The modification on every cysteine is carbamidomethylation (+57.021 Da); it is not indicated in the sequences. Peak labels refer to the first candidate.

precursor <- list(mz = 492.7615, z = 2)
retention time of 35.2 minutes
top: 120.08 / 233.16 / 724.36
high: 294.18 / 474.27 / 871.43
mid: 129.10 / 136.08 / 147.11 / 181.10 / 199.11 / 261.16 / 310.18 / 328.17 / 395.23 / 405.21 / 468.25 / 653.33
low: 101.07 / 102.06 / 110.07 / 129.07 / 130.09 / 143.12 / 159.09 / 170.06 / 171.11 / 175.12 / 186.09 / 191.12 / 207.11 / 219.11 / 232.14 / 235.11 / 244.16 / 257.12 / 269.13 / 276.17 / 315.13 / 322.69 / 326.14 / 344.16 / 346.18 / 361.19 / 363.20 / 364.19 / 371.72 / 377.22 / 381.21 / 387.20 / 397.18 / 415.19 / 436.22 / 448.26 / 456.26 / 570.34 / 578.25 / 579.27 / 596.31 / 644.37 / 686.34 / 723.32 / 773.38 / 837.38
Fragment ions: 147.11 (y1+); 310.18 (y2+); 381.21 (y3+); 468.25 (y4+); 596.31 (y5+); 653.33 (y6+); 724.36 (y7+); 871.43 (y8+); 436.22 (y8++); 261.16 (b2+); 129.10 (y1-H2O+); 130.09 (y1-NH3+); 363.20 (y3-H2O+); 364.19 (y3-NH3+); 579.27 (y5-NH3+); 233.16 (a2+); 129.07 (internal AG); 186.09 (internal GQ); 191.12 (internal FA-CO); 207.11 (internal AY-CO); 219.11 (internal FA); 235.11 (internal AY); 257.12 (internal AGQ); 344.16 (internal AGQS); 101.07 (imm. Q); 120.08 (imm. F); 136.08 (imm. Y)
Proposed peptides:
- IFAGQSAYK | almost certain, 99%
Mods: none | Monoisotopic mass: 983.5076 Da | Error: +0.8 ppm | Intensity explained: 62% | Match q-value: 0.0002 | Neutral mass: 983.508 Da

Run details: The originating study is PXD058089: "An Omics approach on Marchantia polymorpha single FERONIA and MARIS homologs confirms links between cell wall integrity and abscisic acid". Sample species: Marchantia polymorpha. Recorded for this sample: run type: fraction series; material: thallus with rhizoids; pooled conditions: Tak-1, Tak-2, Mpfer-1, Mpmri-1; extract: strong cation exchange fractionation; fraction: SCX fraction 7. The protease used was trypsin. These are HCD spectra acquired on Q Exactive Plus.